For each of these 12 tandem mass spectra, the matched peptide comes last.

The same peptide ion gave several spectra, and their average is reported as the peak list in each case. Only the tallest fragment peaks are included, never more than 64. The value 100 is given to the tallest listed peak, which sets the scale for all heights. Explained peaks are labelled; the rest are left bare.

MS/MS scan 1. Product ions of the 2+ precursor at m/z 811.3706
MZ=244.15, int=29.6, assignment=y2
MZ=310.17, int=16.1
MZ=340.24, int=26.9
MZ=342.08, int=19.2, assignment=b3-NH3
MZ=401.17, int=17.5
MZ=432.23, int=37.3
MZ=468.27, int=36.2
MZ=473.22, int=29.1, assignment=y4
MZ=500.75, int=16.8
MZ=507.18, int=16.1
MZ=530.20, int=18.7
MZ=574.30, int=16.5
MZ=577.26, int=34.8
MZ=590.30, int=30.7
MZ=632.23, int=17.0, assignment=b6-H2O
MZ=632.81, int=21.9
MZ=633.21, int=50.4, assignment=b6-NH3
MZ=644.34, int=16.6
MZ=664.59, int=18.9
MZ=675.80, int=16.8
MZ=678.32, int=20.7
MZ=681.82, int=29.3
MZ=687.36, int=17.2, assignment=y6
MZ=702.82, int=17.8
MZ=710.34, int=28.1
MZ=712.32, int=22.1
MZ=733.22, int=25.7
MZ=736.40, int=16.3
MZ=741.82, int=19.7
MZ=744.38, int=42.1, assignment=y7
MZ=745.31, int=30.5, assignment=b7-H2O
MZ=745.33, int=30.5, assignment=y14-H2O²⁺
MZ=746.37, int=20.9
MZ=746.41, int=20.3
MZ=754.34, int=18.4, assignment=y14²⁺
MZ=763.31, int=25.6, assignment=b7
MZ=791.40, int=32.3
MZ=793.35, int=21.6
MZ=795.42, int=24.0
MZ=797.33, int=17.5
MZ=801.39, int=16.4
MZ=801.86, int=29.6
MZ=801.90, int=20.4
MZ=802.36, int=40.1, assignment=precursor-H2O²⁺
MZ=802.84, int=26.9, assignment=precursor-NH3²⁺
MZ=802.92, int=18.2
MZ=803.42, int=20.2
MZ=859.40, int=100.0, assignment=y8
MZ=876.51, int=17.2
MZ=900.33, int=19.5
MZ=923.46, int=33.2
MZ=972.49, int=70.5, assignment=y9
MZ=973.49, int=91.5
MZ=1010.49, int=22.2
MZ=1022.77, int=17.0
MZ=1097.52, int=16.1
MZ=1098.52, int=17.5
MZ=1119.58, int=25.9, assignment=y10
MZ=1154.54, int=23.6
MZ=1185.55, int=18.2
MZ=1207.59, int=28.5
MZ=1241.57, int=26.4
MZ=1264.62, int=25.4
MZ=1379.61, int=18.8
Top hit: NEDGSFIDGITNDPK (prob. 99%)

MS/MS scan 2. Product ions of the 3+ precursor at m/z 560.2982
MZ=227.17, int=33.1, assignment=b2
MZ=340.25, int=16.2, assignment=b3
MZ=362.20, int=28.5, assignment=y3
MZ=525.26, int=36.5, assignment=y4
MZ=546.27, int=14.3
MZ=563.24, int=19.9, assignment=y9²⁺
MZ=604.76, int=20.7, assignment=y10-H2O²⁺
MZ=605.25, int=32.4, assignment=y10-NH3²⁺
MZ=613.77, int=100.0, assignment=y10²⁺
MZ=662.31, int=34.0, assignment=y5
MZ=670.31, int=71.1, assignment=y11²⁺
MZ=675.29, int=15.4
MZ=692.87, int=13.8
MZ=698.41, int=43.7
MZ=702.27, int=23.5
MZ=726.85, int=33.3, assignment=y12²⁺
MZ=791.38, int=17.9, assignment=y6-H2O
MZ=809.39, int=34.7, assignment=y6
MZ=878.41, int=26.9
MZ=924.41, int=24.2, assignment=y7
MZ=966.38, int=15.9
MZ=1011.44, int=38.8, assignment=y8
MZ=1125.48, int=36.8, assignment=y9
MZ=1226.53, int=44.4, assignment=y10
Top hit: LLLITNSDFHYTNK (prob. 99%)

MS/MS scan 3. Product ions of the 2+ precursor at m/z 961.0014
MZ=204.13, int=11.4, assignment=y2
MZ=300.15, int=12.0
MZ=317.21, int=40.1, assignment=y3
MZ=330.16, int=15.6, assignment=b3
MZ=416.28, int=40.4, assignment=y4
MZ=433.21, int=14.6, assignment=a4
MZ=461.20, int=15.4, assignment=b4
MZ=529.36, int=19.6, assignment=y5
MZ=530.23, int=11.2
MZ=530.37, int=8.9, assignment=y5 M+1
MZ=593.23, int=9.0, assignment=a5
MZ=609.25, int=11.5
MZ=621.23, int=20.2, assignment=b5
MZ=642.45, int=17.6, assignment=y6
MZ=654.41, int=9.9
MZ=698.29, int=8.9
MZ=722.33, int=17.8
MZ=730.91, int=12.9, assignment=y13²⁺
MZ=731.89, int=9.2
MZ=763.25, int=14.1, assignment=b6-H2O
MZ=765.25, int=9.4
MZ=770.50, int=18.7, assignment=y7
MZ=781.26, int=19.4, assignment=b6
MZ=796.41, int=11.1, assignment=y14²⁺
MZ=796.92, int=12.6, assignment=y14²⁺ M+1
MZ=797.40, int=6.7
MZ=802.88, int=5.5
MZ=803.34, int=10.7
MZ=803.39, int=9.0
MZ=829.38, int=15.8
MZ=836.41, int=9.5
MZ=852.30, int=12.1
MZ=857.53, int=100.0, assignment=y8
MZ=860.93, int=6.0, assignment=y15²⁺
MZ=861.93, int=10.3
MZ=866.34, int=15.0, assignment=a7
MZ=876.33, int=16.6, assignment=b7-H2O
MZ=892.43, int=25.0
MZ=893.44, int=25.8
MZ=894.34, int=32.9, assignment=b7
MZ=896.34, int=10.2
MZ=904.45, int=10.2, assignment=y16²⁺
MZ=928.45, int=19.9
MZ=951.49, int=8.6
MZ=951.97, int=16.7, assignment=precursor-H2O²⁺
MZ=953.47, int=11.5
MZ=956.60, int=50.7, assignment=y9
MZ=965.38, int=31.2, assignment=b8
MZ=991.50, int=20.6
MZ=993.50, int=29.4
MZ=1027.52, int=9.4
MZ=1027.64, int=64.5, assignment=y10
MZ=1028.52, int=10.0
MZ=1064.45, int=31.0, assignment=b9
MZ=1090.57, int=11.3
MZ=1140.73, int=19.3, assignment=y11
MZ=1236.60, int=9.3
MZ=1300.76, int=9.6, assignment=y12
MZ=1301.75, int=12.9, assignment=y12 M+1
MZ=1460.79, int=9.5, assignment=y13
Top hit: LSEMC[+57.0215]C[+57.0215]LAVSQLLVLGK (prob. 99%)

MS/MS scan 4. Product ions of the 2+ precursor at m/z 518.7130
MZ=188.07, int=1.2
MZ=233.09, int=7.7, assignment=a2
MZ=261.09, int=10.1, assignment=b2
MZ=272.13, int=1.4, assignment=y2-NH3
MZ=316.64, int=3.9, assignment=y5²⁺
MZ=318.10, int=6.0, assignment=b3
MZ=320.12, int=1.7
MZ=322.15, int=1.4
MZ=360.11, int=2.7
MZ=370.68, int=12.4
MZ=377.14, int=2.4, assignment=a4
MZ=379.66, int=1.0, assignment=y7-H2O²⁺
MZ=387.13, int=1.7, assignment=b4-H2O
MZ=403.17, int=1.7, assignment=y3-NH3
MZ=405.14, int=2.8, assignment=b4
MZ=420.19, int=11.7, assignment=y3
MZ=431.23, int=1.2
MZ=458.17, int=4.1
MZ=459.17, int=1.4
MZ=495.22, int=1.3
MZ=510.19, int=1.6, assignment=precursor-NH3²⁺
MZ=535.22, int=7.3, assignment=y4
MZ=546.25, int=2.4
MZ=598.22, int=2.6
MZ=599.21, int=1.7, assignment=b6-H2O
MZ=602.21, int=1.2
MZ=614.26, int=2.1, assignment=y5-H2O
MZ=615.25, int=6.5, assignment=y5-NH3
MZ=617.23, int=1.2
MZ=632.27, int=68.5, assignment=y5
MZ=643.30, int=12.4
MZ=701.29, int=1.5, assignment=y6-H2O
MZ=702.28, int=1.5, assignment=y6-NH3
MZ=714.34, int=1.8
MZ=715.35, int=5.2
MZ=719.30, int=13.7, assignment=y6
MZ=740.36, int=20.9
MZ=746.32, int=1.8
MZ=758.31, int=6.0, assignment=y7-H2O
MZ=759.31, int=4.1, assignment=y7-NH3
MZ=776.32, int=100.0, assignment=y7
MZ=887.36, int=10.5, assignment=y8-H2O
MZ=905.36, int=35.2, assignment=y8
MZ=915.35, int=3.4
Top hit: MEGSPDMNR (prob. 99%)

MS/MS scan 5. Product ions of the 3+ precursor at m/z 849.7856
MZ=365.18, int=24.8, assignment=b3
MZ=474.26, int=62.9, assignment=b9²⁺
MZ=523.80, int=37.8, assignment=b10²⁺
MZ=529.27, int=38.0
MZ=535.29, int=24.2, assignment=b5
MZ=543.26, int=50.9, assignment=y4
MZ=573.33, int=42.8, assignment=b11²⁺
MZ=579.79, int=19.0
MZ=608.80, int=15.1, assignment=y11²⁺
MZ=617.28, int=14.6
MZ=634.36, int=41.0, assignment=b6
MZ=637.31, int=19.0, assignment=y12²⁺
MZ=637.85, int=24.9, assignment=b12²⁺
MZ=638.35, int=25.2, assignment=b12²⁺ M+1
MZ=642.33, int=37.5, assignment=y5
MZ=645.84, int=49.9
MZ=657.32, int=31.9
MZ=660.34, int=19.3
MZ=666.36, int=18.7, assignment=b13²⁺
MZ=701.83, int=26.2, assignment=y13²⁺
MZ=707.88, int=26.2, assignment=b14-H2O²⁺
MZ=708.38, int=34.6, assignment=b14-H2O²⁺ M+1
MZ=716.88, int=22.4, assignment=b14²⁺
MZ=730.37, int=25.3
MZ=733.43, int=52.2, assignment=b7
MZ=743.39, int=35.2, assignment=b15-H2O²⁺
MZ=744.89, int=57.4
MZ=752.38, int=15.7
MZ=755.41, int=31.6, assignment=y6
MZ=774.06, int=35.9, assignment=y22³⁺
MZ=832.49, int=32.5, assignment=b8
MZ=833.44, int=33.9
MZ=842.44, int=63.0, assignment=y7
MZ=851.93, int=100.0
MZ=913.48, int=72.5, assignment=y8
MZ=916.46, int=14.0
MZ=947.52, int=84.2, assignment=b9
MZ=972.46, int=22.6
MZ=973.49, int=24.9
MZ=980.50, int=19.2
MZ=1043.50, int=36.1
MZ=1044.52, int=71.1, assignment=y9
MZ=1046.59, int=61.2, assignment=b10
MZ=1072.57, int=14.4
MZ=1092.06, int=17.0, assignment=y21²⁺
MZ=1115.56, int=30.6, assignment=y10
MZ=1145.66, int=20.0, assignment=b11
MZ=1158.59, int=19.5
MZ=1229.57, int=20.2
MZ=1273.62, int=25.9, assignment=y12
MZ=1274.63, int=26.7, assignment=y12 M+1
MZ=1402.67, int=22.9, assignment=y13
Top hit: NLHGLVVVDVVEGTAMASLVHMQK (prob. 99%)

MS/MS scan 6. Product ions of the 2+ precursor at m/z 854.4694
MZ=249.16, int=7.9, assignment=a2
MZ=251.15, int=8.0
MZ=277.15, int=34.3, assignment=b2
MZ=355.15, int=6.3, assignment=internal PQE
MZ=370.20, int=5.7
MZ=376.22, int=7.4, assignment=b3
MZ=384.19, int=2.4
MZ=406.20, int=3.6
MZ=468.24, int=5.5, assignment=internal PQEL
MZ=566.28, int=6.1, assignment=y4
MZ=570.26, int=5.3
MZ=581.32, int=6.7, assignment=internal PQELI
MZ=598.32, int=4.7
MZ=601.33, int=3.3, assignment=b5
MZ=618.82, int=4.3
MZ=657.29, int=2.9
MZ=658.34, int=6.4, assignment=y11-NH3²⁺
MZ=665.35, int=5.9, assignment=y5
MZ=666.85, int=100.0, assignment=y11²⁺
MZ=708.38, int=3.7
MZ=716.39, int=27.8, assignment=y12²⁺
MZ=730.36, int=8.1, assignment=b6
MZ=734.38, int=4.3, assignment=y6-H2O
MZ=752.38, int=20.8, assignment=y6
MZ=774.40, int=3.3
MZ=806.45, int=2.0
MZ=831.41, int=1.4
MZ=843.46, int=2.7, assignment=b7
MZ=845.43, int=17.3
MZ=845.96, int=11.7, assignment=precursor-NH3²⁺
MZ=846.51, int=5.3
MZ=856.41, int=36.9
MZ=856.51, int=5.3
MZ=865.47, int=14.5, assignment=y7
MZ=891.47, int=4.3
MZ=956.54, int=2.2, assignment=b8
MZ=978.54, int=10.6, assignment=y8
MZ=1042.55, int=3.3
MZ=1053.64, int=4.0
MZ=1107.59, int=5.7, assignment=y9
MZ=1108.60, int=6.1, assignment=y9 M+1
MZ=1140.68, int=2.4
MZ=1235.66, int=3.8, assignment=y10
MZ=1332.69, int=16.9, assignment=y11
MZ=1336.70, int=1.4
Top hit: LYVPQELISVYQQK (prob. 99%)

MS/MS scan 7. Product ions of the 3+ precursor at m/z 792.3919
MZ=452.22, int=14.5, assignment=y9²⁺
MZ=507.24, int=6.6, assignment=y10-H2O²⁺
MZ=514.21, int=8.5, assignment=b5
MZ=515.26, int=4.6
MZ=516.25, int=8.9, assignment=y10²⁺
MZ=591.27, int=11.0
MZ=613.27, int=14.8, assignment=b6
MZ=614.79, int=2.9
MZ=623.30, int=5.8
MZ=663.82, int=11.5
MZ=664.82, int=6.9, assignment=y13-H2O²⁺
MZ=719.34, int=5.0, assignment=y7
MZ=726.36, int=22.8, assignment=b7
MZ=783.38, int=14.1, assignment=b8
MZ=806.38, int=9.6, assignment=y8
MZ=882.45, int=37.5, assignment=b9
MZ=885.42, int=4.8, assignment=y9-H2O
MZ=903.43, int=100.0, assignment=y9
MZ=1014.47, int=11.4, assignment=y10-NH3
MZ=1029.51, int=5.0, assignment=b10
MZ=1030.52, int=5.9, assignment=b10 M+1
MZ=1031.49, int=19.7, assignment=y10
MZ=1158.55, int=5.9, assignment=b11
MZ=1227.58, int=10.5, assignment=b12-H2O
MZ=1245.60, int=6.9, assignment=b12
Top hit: PETGEVIGVFESVQPSDTDLGAK (prob. 99%)

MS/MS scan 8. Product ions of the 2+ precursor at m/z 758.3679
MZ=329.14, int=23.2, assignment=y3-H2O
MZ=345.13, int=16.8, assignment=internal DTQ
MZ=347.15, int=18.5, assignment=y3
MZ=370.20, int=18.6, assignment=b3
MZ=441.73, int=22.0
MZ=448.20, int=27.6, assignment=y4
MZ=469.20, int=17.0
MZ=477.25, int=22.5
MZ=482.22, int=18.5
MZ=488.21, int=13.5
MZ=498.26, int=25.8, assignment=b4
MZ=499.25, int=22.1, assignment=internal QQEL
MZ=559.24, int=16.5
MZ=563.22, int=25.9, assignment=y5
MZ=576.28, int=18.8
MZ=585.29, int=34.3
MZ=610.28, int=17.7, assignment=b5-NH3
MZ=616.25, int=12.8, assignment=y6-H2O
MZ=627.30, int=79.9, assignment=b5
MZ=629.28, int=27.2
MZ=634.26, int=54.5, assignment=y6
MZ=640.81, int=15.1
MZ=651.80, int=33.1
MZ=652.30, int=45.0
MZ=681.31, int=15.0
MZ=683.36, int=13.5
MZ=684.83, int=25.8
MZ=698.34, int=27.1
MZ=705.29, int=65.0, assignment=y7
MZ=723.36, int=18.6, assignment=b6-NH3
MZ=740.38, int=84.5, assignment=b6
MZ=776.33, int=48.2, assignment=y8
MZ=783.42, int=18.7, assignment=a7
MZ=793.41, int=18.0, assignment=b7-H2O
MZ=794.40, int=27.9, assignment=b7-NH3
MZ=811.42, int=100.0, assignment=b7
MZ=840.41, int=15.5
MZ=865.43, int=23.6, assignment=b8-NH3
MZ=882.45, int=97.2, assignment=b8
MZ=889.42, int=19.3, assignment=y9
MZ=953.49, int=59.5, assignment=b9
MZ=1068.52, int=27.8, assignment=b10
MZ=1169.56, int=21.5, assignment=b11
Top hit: LQQQELAAADTQAE (prob. 99%)

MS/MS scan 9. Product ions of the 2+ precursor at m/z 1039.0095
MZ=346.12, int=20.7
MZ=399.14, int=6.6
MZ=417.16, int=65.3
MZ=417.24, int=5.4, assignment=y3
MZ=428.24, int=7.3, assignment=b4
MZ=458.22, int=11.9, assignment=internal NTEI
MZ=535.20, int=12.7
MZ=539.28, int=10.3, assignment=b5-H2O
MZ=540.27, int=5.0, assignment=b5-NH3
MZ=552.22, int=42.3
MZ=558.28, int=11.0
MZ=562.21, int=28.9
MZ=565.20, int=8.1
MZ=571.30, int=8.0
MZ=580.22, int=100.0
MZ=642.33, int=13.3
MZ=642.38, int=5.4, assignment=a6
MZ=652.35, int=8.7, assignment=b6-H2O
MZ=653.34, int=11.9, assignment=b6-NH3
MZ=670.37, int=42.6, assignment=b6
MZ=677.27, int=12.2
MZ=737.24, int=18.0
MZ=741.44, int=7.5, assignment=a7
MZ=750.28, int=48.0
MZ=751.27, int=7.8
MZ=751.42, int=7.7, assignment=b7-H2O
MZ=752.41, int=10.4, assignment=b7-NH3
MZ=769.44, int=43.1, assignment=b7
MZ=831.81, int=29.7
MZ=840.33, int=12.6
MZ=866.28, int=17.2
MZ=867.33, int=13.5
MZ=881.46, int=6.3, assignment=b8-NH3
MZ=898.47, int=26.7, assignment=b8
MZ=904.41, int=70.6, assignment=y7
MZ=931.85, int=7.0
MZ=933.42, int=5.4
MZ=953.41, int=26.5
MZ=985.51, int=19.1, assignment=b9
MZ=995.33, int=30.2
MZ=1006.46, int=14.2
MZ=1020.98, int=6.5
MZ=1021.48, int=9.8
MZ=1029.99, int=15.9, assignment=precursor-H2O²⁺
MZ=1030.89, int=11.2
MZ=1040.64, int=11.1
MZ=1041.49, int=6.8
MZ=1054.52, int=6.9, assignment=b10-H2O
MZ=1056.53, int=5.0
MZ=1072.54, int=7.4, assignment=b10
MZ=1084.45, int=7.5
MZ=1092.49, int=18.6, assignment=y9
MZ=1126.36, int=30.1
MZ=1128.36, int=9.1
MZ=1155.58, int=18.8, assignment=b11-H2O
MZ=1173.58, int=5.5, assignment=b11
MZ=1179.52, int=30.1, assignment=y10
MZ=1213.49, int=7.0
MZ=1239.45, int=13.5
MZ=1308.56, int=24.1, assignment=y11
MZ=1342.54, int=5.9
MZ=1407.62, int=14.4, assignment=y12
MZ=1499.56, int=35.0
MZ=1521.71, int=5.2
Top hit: LVNTEIVESSTPTC[+57.0215]ELER (prob. 90%)

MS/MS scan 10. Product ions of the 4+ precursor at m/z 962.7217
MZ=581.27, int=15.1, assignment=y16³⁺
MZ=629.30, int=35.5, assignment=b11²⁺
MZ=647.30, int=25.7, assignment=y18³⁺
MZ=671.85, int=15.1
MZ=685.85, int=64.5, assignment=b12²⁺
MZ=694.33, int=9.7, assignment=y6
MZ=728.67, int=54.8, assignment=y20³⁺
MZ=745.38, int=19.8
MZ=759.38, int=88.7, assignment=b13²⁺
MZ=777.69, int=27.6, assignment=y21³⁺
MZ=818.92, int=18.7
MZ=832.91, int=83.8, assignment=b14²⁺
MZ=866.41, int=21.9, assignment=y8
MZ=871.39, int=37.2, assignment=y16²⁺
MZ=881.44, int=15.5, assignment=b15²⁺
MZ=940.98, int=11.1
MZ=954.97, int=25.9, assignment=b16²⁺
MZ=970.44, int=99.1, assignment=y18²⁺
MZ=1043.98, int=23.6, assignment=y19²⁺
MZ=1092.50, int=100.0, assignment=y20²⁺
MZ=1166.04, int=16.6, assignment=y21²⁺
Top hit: LLDLHLHANDDLFFPFPTPASSC[+57.0215]PYITASSAHHR (prob. 90%)

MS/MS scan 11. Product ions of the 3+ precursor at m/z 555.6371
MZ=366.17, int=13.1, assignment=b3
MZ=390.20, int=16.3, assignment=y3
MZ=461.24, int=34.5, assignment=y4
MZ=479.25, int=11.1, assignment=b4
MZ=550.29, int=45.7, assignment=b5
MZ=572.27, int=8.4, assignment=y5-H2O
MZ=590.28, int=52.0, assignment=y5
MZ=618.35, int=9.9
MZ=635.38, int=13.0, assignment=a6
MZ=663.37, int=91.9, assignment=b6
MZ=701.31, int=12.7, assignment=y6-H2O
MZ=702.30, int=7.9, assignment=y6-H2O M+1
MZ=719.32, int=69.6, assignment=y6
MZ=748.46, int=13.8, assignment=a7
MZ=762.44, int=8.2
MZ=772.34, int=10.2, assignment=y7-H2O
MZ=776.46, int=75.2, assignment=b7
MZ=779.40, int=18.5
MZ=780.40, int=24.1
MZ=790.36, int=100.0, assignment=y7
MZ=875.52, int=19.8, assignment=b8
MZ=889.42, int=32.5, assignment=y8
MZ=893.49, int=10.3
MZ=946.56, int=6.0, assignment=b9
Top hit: LHDIALLVAEEASQR (prob. 99%)

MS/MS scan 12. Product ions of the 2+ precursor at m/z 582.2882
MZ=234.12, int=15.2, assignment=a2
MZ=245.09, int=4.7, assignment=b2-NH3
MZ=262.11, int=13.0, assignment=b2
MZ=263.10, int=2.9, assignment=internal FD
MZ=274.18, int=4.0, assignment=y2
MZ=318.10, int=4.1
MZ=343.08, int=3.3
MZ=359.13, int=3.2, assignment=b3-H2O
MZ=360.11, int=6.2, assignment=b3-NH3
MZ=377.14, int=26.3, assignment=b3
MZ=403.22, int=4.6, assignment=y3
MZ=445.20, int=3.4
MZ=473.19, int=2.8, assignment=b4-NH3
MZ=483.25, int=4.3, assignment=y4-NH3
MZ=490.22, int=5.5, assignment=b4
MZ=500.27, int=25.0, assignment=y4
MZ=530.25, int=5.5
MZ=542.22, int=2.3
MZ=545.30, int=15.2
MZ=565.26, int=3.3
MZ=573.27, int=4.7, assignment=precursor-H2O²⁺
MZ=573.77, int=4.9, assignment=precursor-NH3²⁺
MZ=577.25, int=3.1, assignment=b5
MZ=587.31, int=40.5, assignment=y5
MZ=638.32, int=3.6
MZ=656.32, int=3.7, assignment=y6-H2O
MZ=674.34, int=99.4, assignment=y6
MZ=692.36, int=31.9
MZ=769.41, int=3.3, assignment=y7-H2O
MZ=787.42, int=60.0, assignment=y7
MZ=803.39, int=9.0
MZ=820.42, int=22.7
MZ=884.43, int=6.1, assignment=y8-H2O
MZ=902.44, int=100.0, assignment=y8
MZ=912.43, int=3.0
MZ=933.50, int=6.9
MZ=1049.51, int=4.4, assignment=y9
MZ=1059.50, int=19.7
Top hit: NFDLSSPEVR (prob. 99%)

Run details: Origin (species): Zea mays. Ion dissociation was performed by CID.